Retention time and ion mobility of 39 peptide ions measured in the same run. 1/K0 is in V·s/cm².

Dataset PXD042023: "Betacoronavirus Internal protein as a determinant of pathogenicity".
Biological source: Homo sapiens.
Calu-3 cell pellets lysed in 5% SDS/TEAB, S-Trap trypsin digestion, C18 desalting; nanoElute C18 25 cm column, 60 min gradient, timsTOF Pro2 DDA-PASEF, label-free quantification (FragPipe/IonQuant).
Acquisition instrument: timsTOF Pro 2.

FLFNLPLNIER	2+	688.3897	51.7	0.981
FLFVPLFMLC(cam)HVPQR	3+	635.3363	53.3	0.938
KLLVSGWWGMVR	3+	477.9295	43.2	0.793
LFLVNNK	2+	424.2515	27.7	0.773
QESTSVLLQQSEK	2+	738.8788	23.8	0.997
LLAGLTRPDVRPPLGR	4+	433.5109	34.0	0.796
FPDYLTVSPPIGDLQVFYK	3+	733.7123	53.8	0.945
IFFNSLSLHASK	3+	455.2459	35.9	0.783
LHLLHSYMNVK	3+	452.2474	24.0	0.841
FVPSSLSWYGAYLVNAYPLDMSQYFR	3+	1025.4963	57.6	1.073
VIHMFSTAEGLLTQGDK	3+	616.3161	40.6	0.939
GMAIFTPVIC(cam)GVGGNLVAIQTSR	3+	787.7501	52.0	1.073
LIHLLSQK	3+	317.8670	21.6	0.713
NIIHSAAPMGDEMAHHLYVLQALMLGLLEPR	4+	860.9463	55.9	1.081
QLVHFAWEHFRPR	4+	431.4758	31.8	0.730
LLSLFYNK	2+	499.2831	39.3	0.856
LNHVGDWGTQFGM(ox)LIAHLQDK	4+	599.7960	47.0	0.896
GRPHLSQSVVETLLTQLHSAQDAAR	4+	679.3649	42.8	1.016
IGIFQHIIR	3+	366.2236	34.3	0.724
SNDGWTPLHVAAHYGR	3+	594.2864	29.2	0.869
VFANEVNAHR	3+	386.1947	13.9	0.702
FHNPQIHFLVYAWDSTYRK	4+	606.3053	39.8	0.867
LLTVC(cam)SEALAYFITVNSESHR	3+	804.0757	50.5	1.077
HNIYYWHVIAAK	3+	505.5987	28.7	0.783
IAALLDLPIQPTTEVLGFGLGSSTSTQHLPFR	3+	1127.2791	54.7	1.334
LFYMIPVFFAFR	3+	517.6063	58.4	0.832
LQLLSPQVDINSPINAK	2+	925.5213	44.1	1.165
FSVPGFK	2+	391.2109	34.3	0.724
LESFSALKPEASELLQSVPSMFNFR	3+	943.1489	53.8	1.069
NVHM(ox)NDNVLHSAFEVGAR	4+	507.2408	27.5	0.861
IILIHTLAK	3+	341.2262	28.3	0.726
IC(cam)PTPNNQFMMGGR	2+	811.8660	31.3	1.030
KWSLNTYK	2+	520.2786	19.1	0.830
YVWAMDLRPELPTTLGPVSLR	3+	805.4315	51.2	0.970
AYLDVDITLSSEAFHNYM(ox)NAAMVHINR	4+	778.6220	49.3	1.041
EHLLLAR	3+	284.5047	17.5	0.693
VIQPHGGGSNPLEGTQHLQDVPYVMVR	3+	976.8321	38.7	1.092
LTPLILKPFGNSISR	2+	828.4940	41.5	1.133
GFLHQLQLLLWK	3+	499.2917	50.5	0.786